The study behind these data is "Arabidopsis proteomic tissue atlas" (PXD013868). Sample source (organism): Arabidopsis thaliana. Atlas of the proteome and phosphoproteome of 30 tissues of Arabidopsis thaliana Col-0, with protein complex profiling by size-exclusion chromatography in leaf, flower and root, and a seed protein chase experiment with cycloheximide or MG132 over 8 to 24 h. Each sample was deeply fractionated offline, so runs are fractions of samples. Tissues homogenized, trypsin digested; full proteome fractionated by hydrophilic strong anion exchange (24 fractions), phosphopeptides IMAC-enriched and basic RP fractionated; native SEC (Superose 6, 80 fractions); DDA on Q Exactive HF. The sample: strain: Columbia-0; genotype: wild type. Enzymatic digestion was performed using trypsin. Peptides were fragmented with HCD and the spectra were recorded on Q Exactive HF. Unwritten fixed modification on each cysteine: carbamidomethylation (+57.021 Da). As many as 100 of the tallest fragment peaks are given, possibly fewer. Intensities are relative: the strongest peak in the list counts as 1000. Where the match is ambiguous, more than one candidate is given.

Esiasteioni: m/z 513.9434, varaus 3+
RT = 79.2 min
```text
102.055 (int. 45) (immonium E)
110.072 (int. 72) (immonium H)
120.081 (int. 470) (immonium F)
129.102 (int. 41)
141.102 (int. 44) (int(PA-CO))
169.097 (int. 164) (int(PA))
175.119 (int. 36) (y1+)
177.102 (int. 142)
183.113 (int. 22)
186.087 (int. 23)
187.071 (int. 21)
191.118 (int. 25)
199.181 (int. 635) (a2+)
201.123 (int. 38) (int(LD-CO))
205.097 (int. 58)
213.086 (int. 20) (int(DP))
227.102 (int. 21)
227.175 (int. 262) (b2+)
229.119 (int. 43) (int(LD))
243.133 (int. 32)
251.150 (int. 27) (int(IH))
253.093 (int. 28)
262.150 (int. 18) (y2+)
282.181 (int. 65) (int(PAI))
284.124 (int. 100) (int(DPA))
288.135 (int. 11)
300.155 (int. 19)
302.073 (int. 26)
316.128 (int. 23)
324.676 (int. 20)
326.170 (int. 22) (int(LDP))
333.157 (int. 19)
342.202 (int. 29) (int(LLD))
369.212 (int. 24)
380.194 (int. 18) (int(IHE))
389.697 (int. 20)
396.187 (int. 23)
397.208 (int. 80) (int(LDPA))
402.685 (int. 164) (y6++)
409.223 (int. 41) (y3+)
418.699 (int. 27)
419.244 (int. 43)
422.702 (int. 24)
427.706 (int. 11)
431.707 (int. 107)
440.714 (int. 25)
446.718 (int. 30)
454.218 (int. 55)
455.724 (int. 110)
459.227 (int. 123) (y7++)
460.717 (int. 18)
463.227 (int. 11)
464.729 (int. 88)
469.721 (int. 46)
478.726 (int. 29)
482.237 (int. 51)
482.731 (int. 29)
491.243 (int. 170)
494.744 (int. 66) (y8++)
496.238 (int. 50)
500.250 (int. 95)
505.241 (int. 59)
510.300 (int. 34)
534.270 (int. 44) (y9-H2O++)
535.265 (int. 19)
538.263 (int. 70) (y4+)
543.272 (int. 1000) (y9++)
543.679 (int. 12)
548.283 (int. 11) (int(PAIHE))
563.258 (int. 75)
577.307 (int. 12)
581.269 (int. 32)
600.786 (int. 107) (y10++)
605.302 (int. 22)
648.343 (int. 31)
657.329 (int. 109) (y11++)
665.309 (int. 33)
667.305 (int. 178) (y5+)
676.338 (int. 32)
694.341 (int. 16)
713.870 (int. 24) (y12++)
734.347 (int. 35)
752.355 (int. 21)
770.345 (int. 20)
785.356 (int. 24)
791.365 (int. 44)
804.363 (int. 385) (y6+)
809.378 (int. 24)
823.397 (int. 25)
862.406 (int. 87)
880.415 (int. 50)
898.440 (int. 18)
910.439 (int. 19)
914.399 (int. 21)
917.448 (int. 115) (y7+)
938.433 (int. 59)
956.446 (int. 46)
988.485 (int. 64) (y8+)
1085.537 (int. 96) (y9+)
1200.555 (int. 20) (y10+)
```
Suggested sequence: LLLDPAIHEEFSR (confidence 99%)
Chemical formula: C70H110N18O21
Calculated mass: 1538.8093 Da
Bond coverage: 12 of 12
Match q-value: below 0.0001